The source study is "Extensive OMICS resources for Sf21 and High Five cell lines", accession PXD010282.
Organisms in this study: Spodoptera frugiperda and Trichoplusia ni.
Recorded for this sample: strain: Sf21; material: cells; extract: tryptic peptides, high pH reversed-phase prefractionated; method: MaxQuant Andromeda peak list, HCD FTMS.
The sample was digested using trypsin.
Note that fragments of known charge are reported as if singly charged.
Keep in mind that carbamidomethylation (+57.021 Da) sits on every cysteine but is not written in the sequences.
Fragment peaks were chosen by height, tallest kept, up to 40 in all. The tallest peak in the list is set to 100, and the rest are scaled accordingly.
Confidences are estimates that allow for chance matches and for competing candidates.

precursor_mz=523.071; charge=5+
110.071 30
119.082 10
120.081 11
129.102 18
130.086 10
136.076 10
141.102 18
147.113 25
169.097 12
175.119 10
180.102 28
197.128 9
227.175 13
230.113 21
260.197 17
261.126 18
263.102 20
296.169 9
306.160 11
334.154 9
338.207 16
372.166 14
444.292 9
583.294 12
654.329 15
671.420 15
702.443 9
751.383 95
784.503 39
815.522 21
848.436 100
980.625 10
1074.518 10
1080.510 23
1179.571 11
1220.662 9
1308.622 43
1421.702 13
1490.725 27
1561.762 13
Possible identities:
1) YAHLTDELHVEISALAPPAEAHAR | 0.80
2) YAHLTDELHVEISAIAPPAEAHAR | 0.10
Peak identities (first sequence):
110.071	Imm-H
136.076	Imm-Y
141.102	int(AP-CO)
169.097	int(AP)
175.119	y1
372.166	b3
583.294	y5
654.329	y6
751.383	y7
848.436	y8
1080.510	b9
1179.571	b10
1308.622	b11
1421.702	b12
1490.725	b13-H2O
1561.762	b14-H2O